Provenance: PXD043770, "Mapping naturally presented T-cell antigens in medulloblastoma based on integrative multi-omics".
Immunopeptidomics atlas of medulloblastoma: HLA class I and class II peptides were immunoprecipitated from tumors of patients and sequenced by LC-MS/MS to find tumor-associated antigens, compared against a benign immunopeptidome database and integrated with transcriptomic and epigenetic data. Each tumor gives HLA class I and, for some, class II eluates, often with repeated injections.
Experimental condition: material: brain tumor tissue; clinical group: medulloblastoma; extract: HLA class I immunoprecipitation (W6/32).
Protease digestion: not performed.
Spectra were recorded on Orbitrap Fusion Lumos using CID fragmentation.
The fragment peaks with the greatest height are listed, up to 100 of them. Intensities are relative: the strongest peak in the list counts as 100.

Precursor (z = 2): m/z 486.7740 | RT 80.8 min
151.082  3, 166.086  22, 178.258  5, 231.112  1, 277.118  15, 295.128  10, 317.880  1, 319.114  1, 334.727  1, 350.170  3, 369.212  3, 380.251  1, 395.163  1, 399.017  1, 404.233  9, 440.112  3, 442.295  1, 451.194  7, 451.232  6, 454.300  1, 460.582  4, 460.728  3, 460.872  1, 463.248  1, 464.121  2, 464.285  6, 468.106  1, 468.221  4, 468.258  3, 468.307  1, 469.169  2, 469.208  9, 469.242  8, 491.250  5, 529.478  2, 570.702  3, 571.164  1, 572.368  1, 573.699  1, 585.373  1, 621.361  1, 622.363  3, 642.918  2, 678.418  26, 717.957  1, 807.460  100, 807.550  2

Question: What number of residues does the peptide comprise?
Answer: Its length is 9 residues.

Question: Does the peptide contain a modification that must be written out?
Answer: None.

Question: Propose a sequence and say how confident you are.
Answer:
- IPASLPVEF - very strong, 99%

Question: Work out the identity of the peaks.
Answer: {"y1": 166.086, "y2-H2O": 277.118, "y2": 295.128, "b4": 369.212, "b5-H2O": 464.285, "y4": 491.250, "b7": 678.418, "b8": 807.460}